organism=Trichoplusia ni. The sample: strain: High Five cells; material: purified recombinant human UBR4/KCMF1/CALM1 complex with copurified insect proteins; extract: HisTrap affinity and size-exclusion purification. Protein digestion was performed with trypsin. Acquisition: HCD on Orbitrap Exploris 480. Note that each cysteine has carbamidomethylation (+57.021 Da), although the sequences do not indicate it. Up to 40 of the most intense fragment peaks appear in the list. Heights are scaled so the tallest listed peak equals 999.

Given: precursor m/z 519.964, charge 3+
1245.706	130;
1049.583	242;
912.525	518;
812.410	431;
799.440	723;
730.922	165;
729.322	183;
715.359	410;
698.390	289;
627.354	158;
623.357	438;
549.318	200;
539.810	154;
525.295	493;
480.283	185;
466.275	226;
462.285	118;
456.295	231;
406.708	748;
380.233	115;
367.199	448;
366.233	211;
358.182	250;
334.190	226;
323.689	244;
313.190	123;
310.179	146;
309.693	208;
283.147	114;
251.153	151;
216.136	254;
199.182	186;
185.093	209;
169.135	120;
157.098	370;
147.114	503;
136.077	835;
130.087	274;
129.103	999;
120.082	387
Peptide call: PSKPVHLTAFIGYK (fairly high, 85%) or PSKPVHLTAFLGYK (very low, 10%)
I/L variants: identical fragment masses.
Chemical formula: C75H116N18O18
Calculated monoisotopic mass: 1556.8715 Da
Explained intensity: 73%
Cleavages seen: 12 of 13
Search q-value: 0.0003
Protein match: 60S ribosomal protein L3 (LOC113506956, A0A7E5WYP5)
Protein positions: 37-50
Protein's organism: Trichoplusia ni
Precursor neutral mass: 1556.870 Da
Peak assignments (best match):
120.082: immonium F
129.103: y1-H2O
130.087: y1-NH3
136.077: immonium Y
147.114: y1
157.098: b3²⁺
185.093: b2
216.136: internal SK
251.153: internal HL
310.179: y2
313.190: b3
323.689: b6²⁺
334.190: internal PVH
367.199: y3
380.233: b7²⁺
462.285: internal KPVH
466.275: b9²⁺
480.283: y4
525.295: y9²⁺
539.810: b10²⁺
623.357: y11²⁺
627.354: y5
698.390: y6
730.922: y13²⁺
799.440: y7
912.525: y8
1049.583: y9
1245.706: y11